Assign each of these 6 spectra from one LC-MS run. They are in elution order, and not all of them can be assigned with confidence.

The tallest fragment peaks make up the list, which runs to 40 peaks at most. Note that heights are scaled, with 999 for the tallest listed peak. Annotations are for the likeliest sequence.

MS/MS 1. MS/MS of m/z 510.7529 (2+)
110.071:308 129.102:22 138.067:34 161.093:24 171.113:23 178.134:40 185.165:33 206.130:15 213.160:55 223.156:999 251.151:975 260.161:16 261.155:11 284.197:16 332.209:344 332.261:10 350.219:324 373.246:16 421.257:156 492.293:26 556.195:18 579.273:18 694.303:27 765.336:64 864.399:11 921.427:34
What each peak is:
m/z 129.102: a2
m/z 579.273: y5
m/z 694.303: y6
m/z 765.336: y7
m/z 864.399: y8
m/z 921.427: y9
Best hit: VGVADESTSR
P(correct): 90%
PTMs: none
Precursor mass error: +2.8 ppm
Stretches of unproven order: E6-R10

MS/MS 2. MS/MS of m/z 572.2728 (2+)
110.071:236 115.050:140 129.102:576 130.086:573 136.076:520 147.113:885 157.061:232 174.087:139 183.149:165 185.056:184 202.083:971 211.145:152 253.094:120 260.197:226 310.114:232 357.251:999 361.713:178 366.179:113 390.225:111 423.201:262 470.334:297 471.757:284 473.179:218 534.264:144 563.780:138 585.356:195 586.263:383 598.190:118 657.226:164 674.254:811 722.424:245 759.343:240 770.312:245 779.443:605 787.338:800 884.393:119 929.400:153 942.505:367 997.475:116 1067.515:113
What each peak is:
m/z 129.102: y1-H2O
m/z 130.086: y1-NH3
m/z 136.076: imm Y
m/z 147.113: y1
m/z 929.400: y8
Best hit: LTGTSVDC(+57.02)YK
P(correct): 55%
Could also be: another sequence or form (45%)
Probable co-eluting peptide: SNYGHDIPLK/2 at m/z 572.30, with b2 202.083, y2 260.197, y3 357.251, y4 470.334, y5 585.356, b6 674.254, y6 722.424, y7 779.443, b7 787.338, b8 884.393, y8 942.505, b9 997.475

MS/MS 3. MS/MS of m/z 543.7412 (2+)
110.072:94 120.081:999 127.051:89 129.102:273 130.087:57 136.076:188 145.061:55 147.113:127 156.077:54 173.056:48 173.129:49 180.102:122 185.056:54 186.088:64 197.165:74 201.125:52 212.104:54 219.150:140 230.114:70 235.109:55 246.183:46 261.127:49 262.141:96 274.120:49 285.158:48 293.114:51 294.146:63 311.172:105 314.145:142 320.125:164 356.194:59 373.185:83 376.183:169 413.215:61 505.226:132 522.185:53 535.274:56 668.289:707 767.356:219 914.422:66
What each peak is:
m/z 120.081: imm F
m/z 129.102: y1-H2O
m/z 130.087: y1-NH3
m/z 136.076: imm Y
m/z 145.061: a2
m/z 147.113: y1
m/z 173.056: b2
m/z 262.141: y2
m/z 293.114: internal YE
m/z 320.125: b3
m/z 376.183: y3
m/z 505.226: y4
m/z 522.185: internal YEND
m/z 668.289: y5
m/z 767.356: y6
m/z 914.422: y7
Best hit: GDFVYENDK
P(correct): 98%
PTMs: none
Precursor mass error: +1.2 ppm
Stretches of unproven order: G1-D2

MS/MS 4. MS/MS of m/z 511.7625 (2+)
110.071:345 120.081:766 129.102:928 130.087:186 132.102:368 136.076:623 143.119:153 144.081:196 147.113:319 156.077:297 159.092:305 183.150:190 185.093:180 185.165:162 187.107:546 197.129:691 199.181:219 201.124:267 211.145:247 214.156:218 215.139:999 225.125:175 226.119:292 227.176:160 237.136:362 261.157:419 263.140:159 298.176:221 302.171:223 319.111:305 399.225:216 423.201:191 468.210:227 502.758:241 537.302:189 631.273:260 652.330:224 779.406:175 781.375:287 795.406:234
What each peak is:
m/z 129.102: y1-H2O
m/z 130.087: y1-NH3
m/z 136.076: imm Y
m/z 147.113: y1
m/z 214.156: a2
m/z 225.125: b2-NH3
m/z 261.157: y2
m/z 468.210: b4-H2O
m/z 502.758: precursor-H2O++
m/z 537.302: y4
m/z 631.273: b5-H2O
m/z 652.330: y5
m/z 781.375: y6
Best hit: QLEDYLNK
P(correct): 95%
PTMs: none
Precursor mass error: +2.4 ppm
Stretches of unproven order: Q1-L2, Y5-L6

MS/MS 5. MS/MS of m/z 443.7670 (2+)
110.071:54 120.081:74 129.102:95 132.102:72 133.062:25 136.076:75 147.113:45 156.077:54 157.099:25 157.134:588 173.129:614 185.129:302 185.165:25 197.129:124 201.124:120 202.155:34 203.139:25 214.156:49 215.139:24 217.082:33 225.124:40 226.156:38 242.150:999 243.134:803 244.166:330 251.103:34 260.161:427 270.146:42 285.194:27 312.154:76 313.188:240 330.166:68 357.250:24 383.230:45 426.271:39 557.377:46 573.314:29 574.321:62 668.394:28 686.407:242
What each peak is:
m/z 129.102: y1-H2O
m/z 147.113: y1
m/z 173.129: a2
m/z 201.124: b2
m/z 226.156: y2-H2O
m/z 244.166: y2
m/z 312.154: b3-H2O
m/z 330.166: b3
m/z 357.250: y3
m/z 668.394: y6-H2O
m/z 686.407: y6
Best hit: TVESLLPK
P(correct): 75%
Could also be: another sequence or form (25%)

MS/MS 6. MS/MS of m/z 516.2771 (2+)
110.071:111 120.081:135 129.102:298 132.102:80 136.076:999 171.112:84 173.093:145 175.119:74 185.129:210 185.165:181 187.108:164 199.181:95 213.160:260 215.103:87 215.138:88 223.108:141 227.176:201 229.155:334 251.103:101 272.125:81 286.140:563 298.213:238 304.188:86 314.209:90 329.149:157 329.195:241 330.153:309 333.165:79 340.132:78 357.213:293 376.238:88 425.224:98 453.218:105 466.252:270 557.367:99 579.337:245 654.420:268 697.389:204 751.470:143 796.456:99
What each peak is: none made
Best hit: not identified

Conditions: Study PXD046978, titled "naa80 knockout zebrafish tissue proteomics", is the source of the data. Species: Danio rerio. Zebrafish carrying CRISPR knockout alleles of naa80, the actin N-terminal acetyltransferase, were used to test whether Naa80 acetylates actins in vivo. Skeletal muscle, heart and gut from wild-type, heterozygous and homozygous (two allele) adult fish were analysed by shotgun proteomics to read actin N-terminal acetylation status. Tissue lysis in NP-40 buffer, reduction/alkylation, protein aggregation capture on magnetic beads, trypsin/LysC digestion, C18 desalting; nanoLC 50 cm C18, 195 min gradient, Orbitrap Exploris 480 DDA Top15 HCD. Conditions of this sample: material: gut; genotype: wild type. Peptides were generated by digestion with trypsin. Run on Orbitrap Exploris 480, fragmented with HCD.